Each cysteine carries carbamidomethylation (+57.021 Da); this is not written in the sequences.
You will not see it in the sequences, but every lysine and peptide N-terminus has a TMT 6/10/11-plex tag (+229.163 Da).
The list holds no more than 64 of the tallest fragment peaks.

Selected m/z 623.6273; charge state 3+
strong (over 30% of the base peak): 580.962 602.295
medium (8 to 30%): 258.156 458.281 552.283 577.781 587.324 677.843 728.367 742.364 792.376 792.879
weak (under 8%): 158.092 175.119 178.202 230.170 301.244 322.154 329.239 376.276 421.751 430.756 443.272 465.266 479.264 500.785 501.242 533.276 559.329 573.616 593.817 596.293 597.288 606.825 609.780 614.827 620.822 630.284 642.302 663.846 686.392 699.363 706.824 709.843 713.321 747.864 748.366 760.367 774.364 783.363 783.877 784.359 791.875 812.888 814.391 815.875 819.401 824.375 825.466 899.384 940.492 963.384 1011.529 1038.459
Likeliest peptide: VEEVRDAM(ox)ENEM(ox)R - 99%
PTMs: oxidation on M8 and oxidation on M12
Chemical formula: C71[13C]4H126N21[15N]O29S2
Precursor mass error: -0.3 ppm
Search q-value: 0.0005
Species: Mus musculus
Residues the ladder does not order: A7-N10
Peak assignments:
- y1+, 175.119
- y2+, 322.154
- b1+, 329.239
- b2+, 458.281
- b3+, 587.324
- b4+, 686.392
- b5++, 421.751
- b6++, 479.264
- b10++, 709.843
- b11++, 774.364
- y1-NH3+, 158.092
- y2-CH4SO+, 258.156
- y4-CH4SO+, 501.242
- y5-CH4SO+, 630.284
- y8-CH4SO+, 963.384
- b5-NH3+, 825.466
- b6-NH3+, 940.492
- b7-NH3+, 1011.529
- a1+, 301.244
- a3+, 559.329
- precursor-CH4SO+++, 602.295
- tag ion, 230.170

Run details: The biological material was derived from Mus musculus. Recorded for this sample: run type: fraction series; material: liver; genotype: Hlcs floxed; time: 24 h fasted; tmt mix: eGFP-injected control and iCre-injected Hlcs liver knockout; fraction: 15. Proteins were digested with trypsin. Acquisition: HCD on Orbitrap Fusion Lumos.